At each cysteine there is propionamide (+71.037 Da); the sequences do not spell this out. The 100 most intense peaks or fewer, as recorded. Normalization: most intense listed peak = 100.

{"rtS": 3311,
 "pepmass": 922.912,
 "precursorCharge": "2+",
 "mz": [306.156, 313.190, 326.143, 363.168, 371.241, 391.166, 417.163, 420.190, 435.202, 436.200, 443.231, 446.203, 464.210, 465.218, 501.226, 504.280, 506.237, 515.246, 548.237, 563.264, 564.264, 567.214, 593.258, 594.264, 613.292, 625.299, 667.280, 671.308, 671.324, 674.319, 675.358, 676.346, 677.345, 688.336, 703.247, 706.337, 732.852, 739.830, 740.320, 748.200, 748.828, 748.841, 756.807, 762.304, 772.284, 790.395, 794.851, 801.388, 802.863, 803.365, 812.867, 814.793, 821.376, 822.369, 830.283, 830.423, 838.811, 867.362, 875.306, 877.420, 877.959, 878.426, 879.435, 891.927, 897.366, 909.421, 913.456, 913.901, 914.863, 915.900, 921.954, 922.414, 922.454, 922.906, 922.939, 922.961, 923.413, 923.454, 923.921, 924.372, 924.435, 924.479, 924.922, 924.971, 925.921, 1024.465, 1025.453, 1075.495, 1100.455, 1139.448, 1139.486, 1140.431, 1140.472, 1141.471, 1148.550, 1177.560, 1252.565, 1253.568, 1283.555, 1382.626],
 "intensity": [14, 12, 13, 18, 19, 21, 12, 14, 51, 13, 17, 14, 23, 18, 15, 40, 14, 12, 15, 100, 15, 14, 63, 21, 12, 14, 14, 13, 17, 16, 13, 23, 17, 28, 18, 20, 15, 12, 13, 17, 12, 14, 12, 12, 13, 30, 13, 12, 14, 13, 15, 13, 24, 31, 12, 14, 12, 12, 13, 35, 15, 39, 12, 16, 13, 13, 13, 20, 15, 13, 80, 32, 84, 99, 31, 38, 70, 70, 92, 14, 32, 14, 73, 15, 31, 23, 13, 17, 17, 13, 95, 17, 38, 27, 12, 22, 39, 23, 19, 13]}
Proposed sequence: TTFNEIDM[+15.9949]SNIQEMR [99%]
PTMs: oxidation on M8; Calculated mass: 1843.8080 Da; Matched intensity: 31%; Source protein: Dihydrolipoyllysine-residue succinyltransferase component of 2-oxoglutarate dehydrogenase complex, mitochondrial (DLST, P36957); Protein positions: 249-263; Neutral mass: 1843.809 Da
What each peak is: 306.156 is y2, 363.168 is int TFN, 435.202 is y3, 446.203 is b4-H2O, 464.210 is b4, 563.264 is y4, 564.264 is y4+i, 593.258 is b5, 594.264 is b5+i, 676.346 is y5, 677.345 is y5+i, 688.336 is b6-H2O, 706.337 is b6, 739.830 is y12-NH3^2, 790.395 is y6, 812.867 is y13-H2O^2, 821.376 is b7, 877.420 is y7, 878.426 is y7+i, 879.435 is y7+2i, 913.901 is precursor-H2O^2, 1024.465 is y8, 1139.486 is y9, 1252.565 is y10, 1253.568 is y10+i

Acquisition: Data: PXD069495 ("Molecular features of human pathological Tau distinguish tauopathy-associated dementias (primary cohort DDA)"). Species: Homo sapiens. Conditions of this sample: material: cerebral cortex; clinical group: chronic traumatic encephalopathy; extract: sarkosyl-insoluble fraction. Peptides were generated by digestion with trypsin. Which instrument? timsTOF Pro.